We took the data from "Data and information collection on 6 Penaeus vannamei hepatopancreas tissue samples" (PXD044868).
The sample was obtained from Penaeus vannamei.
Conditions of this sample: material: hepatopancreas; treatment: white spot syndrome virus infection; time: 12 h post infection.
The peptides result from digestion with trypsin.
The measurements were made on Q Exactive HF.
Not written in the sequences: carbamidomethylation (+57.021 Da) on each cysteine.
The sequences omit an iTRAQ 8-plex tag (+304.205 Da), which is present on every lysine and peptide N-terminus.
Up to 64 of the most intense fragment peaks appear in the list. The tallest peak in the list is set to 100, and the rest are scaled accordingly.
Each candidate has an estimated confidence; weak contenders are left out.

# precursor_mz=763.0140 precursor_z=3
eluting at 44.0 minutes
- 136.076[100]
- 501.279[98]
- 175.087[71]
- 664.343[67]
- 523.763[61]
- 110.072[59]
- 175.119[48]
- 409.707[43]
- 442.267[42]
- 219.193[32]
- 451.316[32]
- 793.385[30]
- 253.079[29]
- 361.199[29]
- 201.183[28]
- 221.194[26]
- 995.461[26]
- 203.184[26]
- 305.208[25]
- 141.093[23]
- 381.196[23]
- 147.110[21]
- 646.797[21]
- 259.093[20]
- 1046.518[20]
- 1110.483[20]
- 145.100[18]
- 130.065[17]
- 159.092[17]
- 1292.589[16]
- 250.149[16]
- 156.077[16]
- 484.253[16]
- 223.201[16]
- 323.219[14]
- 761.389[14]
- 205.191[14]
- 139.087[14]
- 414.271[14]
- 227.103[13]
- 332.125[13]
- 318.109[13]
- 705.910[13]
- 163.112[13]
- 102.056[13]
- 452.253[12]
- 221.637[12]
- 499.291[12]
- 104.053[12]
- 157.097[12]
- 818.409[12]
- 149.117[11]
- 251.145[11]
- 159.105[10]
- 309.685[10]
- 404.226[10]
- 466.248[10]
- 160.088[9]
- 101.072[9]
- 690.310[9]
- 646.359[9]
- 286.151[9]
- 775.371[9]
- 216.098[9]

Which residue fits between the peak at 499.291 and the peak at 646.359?
The spacing of 147.068 matches phenylalanine (F), whose residue mass is 147.068.

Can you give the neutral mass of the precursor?
M = (m/z − 1.00728) × 3 = 2286.020 Da.

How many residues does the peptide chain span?
Residues: 16.

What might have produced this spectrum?
1) HGFDGLDMDW(ox)EYPTQR, 0.95

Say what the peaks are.
| m/z | ion |
|---|---|
| 136.076 | Y immonium |
| 501.279 | y4 |
| 664.343 | y5 |
| 523.763 | b7^2 |
| 110.072 | H immonium |
| 175.119 | y1 |
| 409.707 | b5^2 |
| 442.267 | b1 |
| 793.385 | y6 |
| 995.461 | y7 |
| 381.196 | b4^2 |
| 646.797 | b9^2 |
| 1046.518 | b7 |
| 1110.483 | y8 |
| 159.092 | W immonium |
| 1292.589 | b9 |
| 250.149 | b2^2 |
| 484.253 | y4-17 |
| 761.389 | b4 |
| 414.271 | a1 |
| 332.125 | int W(ox)E |
| 318.109 | int DW(ox) |
| 102.056 | E immonium |
| 221.637 | b1^2 |
| 499.291 | b2 |
| 104.053 | M immonium |
| 818.409 | b5 |
| 251.145 | y4^2 |
| 404.226 | y3 |
| 466.248 | b6^2 |
| 101.072 | Q immonium |
| 646.359 | b3 |
| 286.151 | y2-17 |
| 775.371 | y6-18 |

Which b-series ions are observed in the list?
b1, b2, b3, b4, b5, b6, b7 and b9.